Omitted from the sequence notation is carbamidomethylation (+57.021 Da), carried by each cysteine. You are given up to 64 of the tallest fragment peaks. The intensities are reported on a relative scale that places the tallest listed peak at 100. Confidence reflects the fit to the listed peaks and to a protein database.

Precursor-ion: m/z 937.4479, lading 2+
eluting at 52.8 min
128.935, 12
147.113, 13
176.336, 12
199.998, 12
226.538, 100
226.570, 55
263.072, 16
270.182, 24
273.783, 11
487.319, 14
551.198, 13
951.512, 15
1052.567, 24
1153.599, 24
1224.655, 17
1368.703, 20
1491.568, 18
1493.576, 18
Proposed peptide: TADM[Oxidation]AGSATTSEFTGAVIK 90%
Modified residues: oxidation on M4 | Molecular formula: C78H128N20O31S | Theoretical neutral mass: 1872.8775 Da | Precursor mass error: +2.0 ppm | Bonds covered: 7 of 18 | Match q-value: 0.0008 | Source protein: Isocitrate dehydrogenase [NAD] subunit 1, mitochondrial (FOMPIDRAFT_73511, S8EFH1) | Residues: 352-370 | Order not shown by the fragments: T1-A5, G6-S7, S11-T14, G15-I18
Fragment assignments: y10 at 1052.57, y11 at 1153.60, y14 at 1368.70, y12 at 1224.66, y9 at 951.51, y5 at 487.32, y1 at 147.11

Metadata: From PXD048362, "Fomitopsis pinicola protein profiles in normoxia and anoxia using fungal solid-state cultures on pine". This one is from Fomitopsis pinicola. Proteins were proteolysed with trypsin. These spectra were measured on Orbitrap Exploris 480.